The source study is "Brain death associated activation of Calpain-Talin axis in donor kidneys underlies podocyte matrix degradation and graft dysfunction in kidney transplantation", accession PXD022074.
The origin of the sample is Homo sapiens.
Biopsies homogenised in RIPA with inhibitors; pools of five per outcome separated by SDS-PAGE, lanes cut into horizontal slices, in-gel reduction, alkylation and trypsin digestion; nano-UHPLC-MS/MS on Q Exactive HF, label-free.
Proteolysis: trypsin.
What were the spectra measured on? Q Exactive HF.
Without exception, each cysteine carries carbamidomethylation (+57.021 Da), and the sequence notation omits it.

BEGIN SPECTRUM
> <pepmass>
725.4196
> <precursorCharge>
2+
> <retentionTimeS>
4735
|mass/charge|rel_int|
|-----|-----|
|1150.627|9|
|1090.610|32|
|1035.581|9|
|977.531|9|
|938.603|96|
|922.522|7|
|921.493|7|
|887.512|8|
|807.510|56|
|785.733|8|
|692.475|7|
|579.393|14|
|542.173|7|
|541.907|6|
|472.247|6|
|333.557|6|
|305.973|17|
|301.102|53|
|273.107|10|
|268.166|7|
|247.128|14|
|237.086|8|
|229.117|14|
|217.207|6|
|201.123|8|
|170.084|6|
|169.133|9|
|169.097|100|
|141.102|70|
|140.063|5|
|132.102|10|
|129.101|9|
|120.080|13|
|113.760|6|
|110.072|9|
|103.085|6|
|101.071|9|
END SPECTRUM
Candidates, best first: {"[Delta:H(2)C(2)]-AAVEDPRVLLLDL": "85%"}
PTMs: an acetaldehyde adduct on the N-terminus
Monoisotopic mass: 1448.8239 Da
Share of listed intensity explained: 52%
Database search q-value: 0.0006
Protein: Dihydrolipoyllysine-residue succinyltransferase component of 2-oxoglutarate dehydrogenase complex, mitochondrial (DLST, P36957)
Protein positions: 441-453
Observed mass: 1448.825 Da
Order not shown by the fragments: A1-A2, E4-D5, P6-L9
Peak assignments: y1 at 132.10 | a2 at 141.10 | b2 at 169.10 | y2-H2O at 229.12 | y2 at 247.13 | b3 at 268.17 | y8 at 938.60 | b9 at 977.53 | b10 at 1090.61